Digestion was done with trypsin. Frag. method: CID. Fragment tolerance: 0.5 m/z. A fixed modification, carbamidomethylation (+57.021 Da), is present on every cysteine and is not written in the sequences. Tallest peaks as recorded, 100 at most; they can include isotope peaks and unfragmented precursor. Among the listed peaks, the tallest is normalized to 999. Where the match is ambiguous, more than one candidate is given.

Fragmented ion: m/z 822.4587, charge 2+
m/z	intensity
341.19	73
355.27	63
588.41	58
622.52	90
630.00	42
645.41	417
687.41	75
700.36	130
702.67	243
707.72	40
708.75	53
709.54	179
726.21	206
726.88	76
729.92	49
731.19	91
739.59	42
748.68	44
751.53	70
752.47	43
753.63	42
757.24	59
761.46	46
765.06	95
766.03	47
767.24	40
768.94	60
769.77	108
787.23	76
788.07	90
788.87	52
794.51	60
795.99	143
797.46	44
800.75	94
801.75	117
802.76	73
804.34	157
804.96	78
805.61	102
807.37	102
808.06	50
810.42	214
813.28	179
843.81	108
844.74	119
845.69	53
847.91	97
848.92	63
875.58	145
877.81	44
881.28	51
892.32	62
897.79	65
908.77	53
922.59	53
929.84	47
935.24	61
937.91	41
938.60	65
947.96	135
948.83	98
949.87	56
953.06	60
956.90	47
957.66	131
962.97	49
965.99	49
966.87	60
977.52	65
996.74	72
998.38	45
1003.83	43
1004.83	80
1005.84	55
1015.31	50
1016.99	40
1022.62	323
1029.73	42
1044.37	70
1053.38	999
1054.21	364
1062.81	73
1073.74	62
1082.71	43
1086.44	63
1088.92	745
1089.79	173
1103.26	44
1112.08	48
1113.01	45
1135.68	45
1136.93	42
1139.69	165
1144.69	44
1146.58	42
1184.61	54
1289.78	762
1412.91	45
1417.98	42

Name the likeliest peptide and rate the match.
1. ILQPGLFSTVQDLGR	99%

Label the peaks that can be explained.
y5	588.41
y6	687.41
y8	875.58
y9	1022.62
y10	1135.68
y12	1289.78
y12++	645.41
y13++	709.54
b3	355.27
b6	622.52
b9	957.66
b13	1412.91
b7-H2O	751.53

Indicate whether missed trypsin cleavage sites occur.
No site was missed.

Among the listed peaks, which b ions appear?
b3, b6, b9 and b13.

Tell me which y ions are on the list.
y5, y6, y8, y9, y10, y12 and y13.

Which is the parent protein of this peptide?
Urea amidolyase-related protein (NWMN_1509, A0A0H3KGT1), residues 5 to 19.